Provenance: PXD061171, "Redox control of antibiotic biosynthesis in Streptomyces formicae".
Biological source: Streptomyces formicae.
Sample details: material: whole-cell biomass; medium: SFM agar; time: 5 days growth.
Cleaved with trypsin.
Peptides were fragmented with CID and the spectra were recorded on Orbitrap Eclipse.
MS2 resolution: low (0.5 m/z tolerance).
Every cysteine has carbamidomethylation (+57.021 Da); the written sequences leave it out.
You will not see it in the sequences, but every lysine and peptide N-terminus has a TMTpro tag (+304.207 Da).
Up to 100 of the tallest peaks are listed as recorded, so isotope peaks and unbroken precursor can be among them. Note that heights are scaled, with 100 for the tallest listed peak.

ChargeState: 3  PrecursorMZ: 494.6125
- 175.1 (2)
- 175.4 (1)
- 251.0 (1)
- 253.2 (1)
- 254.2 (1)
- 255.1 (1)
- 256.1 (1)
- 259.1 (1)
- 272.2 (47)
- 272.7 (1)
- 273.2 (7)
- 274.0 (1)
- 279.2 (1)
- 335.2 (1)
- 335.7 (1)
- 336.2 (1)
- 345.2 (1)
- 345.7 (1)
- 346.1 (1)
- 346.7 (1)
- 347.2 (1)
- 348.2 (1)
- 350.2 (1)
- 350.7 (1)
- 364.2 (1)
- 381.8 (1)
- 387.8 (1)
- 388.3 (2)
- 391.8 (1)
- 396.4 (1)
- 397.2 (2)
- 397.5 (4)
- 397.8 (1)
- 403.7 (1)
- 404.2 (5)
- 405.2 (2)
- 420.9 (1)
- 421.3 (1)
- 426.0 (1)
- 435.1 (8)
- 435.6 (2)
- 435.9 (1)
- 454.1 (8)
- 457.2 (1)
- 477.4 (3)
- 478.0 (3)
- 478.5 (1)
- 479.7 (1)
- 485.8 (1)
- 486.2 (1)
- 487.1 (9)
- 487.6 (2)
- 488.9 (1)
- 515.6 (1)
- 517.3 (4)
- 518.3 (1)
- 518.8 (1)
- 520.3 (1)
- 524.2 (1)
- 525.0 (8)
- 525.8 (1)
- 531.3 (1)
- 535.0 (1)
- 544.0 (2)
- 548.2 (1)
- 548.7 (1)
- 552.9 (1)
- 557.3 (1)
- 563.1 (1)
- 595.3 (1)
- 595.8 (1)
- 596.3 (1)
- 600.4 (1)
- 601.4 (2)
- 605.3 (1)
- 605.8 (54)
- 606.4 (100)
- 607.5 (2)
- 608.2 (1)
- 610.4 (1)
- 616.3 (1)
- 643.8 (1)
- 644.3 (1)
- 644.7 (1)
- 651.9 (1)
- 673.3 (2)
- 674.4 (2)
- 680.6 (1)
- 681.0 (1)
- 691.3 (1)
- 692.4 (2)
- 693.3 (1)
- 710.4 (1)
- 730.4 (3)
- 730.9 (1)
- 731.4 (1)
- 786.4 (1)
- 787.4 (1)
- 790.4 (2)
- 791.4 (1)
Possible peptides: {"ILCVPAHDPR": "90%"}
Mods: only the fixed ones; Formula: C59[13C]7H109N17[15N]2O17S; Precursor mass error: +0.8 ppm; Intensity explained: 30%; Backbone bonds with an ion: 2 of 9; Taxon: Streptomyces formicae; Measured neutral mass: 1480.816 Da
Labelled peaks:
272.2	y2
605.8	b8++
692.4	y6